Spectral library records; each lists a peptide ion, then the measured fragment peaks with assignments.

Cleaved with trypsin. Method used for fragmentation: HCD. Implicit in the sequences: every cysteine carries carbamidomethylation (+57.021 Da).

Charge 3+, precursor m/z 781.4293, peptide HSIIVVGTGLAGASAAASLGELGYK
147.113 [107] y1
198.087 [122]
225.098 [182] b2
269.124 [177]
310.177 [112] y2
338.182 [122] b3
367.197 [375] y3
395.236 [171] b8-H2O^2+
423.745 [561] b9-H2O^2+
432.751 [145] b9^2+
451.267 [255] b4
457.241 [106]
480.282 [401] y4
489.292 [423] b10^2+
524.811 [337] b11^2+
550.334 [586] b5
553.324 [246] b12^2+
588.843 [122] b13^2+
609.324 [173] y5
623.349 [119] b14-H2O^2+
645.363 [117]
649.402 [559] b6
666.345 [668] y6
706.426 [122] b7
779.428 [280] y7
807.472 [169] b8
846.487 [272] b9-H2O
864.494 [999] b9
866.468 [669] y8
937.496 [643] y9
977.569 [259] b10
1008.537 [723] y10
1048.616 [171] b11
1070.595 [235]
1079.572 [385] y11
1106.634 [110]
1166.613 [404] y12
1237.632 [151] y13
1294.664 [280] y14
1365.688 [130] y15
Est. probability: 0.99

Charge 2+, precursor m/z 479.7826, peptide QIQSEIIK
141.065 [131]
145.096 [149]
147.112 [686] y1
173.092 [263]
196.144 [349]
197.128 [999]
199.180 [223]
214.154 [397] a2
224.139 [193] b2-H2O
225.122 [187] b2-NH3
233.128 [200]
260.196 [422] y2
330.165 [204] SEI internal
345.140 [138] QSE internal
350.203 [163] y6-H2O^2+
353.181 [207] b3-NH3
362.686 [197]
373.281 [149] y3
394.685 [528]
413.202 [121]
421.698 [193]
440.216 [126] b4-NH3
441.207 [187]
447.211 [126]
458.222 [161] IQSE internal
464.249 [143]
470.775 [459] parent-H2O^2+
528.249 [313]
568.271 [426] b5-H2O
589.354 [598] y5
627.311 [166]
681.357 [452] b6-H2O
691.308 [290]
699.401 [177] y6-H2O
700.387 [498] y6-NH3
717.411 [506] y6
724.365 [284]
753.357 [202]
788.361 [337]
889.471 [132]
Est. probability: 0.99

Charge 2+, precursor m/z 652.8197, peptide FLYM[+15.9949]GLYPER
141.102 [65]
147.112 [55]
169.097 [99]
175.119 [209] y1
183.149 [107]
185.092 [65]
201.123 [50]
211.144 [54]
226.119 [41]
230.081 [276]
233.165 [604] a2
247.107 [61]
261.159 [344] b2
276.166 [102]
318.147 [48] M[+15.9949]GL internal
330.128 [105]
368.128 [44] YM[+15.9949]G internal
384.188 [157] y3-NH3
401.214 [363] y3
424.226 [40] b3
427.179 [445]
490.747 [54]
530.273 [42]
538.792 [50]
564.277 [398] y4
633.325 [45]
669.395 [49]
677.361 [134] y5
697.317 [45]
733.390 [107]
734.383 [999] y6
746.401 [100]
817.419 [366] y7-CH4SO
881.424 [295] y7
905.475 [125]
909.470 [120]
980.478 [509] y8-CH4SO
1038.514 [156]
1044.479 [178] y8
1137.577 [103]
Est. probability: 0.99